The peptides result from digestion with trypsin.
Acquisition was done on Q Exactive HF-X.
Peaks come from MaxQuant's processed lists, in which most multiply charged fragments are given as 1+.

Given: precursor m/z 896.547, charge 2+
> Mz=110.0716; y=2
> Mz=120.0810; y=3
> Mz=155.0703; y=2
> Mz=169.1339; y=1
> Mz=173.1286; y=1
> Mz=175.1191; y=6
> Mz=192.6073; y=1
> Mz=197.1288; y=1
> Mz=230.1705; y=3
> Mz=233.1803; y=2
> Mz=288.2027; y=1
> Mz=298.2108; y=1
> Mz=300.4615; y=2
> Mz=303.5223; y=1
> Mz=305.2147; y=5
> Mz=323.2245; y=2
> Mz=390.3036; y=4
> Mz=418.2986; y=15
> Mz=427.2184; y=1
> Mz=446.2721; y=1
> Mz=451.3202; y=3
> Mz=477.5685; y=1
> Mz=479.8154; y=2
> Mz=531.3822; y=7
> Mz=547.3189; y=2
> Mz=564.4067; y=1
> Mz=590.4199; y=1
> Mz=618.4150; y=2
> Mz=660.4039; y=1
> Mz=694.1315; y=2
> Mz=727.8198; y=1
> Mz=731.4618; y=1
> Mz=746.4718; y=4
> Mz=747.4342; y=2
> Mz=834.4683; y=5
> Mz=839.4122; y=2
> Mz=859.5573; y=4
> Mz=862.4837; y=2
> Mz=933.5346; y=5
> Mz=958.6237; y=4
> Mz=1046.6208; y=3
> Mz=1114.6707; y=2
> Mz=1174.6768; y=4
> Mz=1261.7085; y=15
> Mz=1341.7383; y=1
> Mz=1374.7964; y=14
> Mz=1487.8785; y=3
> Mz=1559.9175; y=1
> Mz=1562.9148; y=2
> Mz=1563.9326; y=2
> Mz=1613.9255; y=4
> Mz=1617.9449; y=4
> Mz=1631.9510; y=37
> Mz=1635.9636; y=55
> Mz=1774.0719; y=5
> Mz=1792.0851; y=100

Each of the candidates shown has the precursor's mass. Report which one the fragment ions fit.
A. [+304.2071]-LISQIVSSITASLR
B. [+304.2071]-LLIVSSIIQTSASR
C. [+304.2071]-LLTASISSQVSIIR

A fits best. Per candidate, the matched b and y ions number 18 for A, 6 for B and 7 for C.

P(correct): 99%
Fragment assignments: y1 (175.1191) | y2 (288.2027) | cleaved tag (305.2147) | a1 (390.3036) | b1 (418.2986) | y4 (446.2721) | b2 (531.3822) | y5 (547.3189) | a3 (590.4199) | b3 (618.4150) | y6 (660.4039) | b4 (746.4718) | y7 (747.4342) | y8 (834.4683) | b5 (859.5573) | y9 (933.5346) | b6 (958.6237) | y10 (1046.6208) | b8-18 (1114.6707) | y11 (1174.6768) | y12 (1261.7085) | y13 (1374.7964) | p (1792.0851)